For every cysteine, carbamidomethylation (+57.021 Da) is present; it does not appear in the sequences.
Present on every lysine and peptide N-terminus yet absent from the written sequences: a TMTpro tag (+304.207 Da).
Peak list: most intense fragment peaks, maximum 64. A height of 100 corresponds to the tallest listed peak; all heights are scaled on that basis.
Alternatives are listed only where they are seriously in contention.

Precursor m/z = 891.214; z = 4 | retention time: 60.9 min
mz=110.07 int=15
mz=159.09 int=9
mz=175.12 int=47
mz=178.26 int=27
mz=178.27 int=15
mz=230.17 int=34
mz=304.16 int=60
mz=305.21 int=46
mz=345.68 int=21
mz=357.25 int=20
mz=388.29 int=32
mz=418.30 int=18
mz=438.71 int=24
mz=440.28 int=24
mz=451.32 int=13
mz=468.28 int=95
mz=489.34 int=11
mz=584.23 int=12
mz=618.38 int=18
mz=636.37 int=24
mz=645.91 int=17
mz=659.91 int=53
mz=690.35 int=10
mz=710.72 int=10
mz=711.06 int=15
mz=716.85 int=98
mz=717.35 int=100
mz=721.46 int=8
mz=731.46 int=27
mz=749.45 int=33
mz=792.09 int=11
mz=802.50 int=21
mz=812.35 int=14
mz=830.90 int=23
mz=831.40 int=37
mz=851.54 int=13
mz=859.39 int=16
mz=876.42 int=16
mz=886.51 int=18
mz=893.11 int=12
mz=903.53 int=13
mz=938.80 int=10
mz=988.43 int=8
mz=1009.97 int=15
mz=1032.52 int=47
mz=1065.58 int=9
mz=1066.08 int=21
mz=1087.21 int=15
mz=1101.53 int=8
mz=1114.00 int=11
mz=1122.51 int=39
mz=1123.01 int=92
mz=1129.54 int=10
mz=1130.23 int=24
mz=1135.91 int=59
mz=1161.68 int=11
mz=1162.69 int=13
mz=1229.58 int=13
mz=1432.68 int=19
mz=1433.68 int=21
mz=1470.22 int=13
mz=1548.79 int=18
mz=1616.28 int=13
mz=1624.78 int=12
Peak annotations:
175.12,y1
304.16,y2
690.35,y5
345.68,y5++
876.42,y7
438.71,y7++
1432.68,y12
716.85,y12++
830.90,y14++
1122.51,y19++
468.28,b1
636.37,b3
749.45,b4
886.51,b5
659.91,b6++
1065.58,b13++
710.72,b13+++
859.39,y7-NH3
988.43,y8-NH3
1101.53,y9-NH3
1229.58,y11-NH3
1114.00,y19-NH3++
721.46,a4
584.23,int PENQD
851.54,int PALHK
110.07,immonium H
159.09,immonium W
305.21,intact tag
711.06,b13+++ isotope
717.35,y12++ isotope
831.40,y14++ isotope
1066.08,b13++ isotope
1123.01,y19++ isotope
1433.68,y12 isotope
Assignment: YPALHKPENQDIDWGALEGETREER (good, 90%)
Mods: only the fixed ones | Molecular formula: C144[13C]14H243N39[15N]4O50 | Source protein: Plastin-2 (Lcp1, Q61233) | Residues: 374-398 | Organism: Mus musculus | Observed mass: 3560.827 Da

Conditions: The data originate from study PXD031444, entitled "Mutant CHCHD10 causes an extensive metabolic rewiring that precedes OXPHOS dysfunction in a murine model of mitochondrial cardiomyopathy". Sample: Mus musculus. Sample details: material: heart. Protease: trypsin. Spectra from Orbitrap Fusion Lumos, fragmentation method HCD.